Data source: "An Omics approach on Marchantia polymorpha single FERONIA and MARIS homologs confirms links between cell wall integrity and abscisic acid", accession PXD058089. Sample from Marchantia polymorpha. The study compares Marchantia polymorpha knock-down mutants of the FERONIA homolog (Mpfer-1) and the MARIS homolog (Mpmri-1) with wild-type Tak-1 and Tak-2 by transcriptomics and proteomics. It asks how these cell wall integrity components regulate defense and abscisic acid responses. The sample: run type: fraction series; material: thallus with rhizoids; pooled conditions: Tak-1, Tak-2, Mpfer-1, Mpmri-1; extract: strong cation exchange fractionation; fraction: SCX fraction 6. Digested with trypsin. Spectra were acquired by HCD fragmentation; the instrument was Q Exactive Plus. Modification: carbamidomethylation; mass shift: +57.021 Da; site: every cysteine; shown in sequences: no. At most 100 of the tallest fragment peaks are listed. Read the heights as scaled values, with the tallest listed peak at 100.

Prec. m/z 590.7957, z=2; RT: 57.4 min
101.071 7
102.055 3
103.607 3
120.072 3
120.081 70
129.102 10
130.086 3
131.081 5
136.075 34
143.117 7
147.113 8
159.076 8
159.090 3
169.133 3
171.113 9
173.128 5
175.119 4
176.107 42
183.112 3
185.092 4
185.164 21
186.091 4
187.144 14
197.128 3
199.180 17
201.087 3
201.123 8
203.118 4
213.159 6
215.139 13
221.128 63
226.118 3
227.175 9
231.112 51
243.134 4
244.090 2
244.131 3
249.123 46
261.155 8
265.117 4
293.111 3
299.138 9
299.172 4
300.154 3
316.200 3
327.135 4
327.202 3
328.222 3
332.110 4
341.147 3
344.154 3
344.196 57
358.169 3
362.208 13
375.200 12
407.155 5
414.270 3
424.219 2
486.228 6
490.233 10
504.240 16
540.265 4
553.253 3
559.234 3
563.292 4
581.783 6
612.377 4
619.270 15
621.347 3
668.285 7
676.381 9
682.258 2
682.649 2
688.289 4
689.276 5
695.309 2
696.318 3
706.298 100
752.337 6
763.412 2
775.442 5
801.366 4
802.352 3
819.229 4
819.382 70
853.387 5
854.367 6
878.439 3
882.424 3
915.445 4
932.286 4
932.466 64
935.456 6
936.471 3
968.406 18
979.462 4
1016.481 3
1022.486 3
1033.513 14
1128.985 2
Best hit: FTLLSDENNK - secure
PTMs: none
Chemical formula: C51H81N13O19
Calculated mass: 1179.5772 Da
Explained intensity: 67%
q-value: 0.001
Protein match: thioredoxin-dependent peroxiredoxin (AXG93_4368s2330, A0A176VZF9)
Observed mass: 1179.577 Da
Specificity: one end was not made by the enzyme
Order taken from the database: none
Peak annotations: y(1) at 147.113, y(2) at 261.155, y(3) at 375.200, y(4) at 504.240, y(5) at 619.270, y(6) at 706.298, y(7) at 819.382, y(8) at 932.466, y(9) at 1033.513, b(2) at 249.123, b(3) at 362.208, y(1)-H2O at 129.102, y(1)-NH3 at 130.086, y(2)-NH3 at 244.131, y(3)-NH3 at 358.169, y(4)-H2O at 486.228, y(6)-H2O at 688.289, y(6)-NH3 at 689.276, y(7)-H2O at 801.366, y(7)-NH3 at 802.352, y(8)-NH3 at 915.445, b(2)-H2O at 231.112, b(3)-H2O at 344.196, a(2) at 221.128, int(LS-CO) at 173.128, int(LS-H2O) at 183.112, int(TL-CO) at 187.144, int(TL-H2O) at 197.128, int(LL-CO) at 199.180, int(LS) at 201.123, int(TL) at 215.139, int(LL) at 227.175, int(EN) at 244.090, int(TLL) at 328.222, int(SDE) at 332.110, Imm-E at 102.055, Imm-F at 120.081